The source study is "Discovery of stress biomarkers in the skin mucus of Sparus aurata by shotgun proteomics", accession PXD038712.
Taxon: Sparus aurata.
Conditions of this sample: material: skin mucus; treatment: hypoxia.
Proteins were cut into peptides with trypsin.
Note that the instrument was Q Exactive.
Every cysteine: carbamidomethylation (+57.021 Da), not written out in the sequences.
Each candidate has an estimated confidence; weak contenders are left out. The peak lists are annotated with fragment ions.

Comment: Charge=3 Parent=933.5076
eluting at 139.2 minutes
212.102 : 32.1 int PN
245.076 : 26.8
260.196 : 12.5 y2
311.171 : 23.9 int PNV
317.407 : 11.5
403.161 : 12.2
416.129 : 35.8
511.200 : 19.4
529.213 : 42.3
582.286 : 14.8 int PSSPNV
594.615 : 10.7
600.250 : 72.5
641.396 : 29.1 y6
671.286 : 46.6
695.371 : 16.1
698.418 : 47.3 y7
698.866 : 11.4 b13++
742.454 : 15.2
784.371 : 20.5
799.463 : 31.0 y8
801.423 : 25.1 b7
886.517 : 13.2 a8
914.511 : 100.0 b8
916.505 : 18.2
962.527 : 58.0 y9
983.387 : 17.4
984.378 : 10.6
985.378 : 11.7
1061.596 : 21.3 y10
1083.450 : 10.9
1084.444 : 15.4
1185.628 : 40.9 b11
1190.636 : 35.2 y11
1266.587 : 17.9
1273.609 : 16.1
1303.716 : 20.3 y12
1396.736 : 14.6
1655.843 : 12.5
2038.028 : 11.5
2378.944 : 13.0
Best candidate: ADRIITMLPSSPNVIEVYTGPNGILK - 0.90
Molecular formula: C125H208N32O38S | Mass error: -1.4 ppm | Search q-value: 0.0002 | Neutral mass: 2797.501 Da